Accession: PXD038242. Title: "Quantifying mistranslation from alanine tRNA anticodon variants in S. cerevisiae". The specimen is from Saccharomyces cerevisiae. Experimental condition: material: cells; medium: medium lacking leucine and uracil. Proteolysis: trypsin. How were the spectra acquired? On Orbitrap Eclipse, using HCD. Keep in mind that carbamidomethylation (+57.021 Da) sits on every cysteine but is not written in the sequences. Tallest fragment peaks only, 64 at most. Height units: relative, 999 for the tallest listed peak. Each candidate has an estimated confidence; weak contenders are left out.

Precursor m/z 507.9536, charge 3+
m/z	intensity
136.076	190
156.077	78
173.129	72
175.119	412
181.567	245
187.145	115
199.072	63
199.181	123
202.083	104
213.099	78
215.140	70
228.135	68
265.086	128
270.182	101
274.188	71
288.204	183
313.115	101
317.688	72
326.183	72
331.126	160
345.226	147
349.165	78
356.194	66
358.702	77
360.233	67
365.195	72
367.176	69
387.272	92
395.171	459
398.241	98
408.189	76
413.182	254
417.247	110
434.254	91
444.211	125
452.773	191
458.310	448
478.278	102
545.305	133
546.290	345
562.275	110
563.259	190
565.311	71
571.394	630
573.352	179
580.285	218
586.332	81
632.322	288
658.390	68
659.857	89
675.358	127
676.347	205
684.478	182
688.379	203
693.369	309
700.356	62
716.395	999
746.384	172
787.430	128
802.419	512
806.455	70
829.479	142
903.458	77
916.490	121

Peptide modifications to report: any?
Yes, it has acetylation on K8.

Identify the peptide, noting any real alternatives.
QHSINLIK(+42.01)EELR
Match confidence: confident, 99%

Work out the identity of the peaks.
m/z 175.119: y1
m/z 288.204: y2
m/z 417.247: y3
m/z 546.290: y4
m/z 716.395: y5
m/z 358.702: y5^2+
m/z 829.479: y6
m/z 580.285: b5
m/z 693.369: b6
m/z 806.455: b7
m/z 562.275: b5-H2O
m/z 563.259: b5-NH3
m/z 675.358: b6-H2O
m/z 676.347: b6-NH3

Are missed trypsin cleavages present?
No missed sites.